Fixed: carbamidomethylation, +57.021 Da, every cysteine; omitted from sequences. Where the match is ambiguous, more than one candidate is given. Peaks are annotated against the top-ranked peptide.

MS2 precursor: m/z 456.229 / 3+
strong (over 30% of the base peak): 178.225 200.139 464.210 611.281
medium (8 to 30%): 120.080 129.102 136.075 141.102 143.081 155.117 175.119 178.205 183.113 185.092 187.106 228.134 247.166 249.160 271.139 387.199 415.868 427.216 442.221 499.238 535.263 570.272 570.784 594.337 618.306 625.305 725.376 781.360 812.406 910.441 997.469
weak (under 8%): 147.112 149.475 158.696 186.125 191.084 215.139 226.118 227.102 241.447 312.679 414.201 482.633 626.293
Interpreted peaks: y(1) 175.119, y(4) 464.210, y(5) 611.281, y(6)^2+ 427.216, y(7) 910.441, y(8) 997.469, y(8)^2+ 499.238, y(10)^2+ 570.272, b(2) 228.134, y(11)-NH3^2+ 618.306, a(2) 200.139, int. AA 143.081, int. SGK(gg) 387.199, Imm-F 120.080
Ranking: {"NIAASGK(gg)FSSDR": "high"}
Molecular formula: C56H91N19O21 | Share of listed intensity explained: 49% | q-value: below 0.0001 | Protein: Glycogen phosphorylase, liver form (PYGL, P06737) | Neutral mass: 1365.665 Da

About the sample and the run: Organism: Homo sapiens. Recorded for this sample: strain: HEK293T; material: cells; genotype: mysterin wild type overexpression; extract: K-ε-GG ubiquitin remnant peptide enrichment. Digestion: trypsin. The mass spectrometer used was Orbitrap Fusion Lumos, with HCD as the fragmentation method.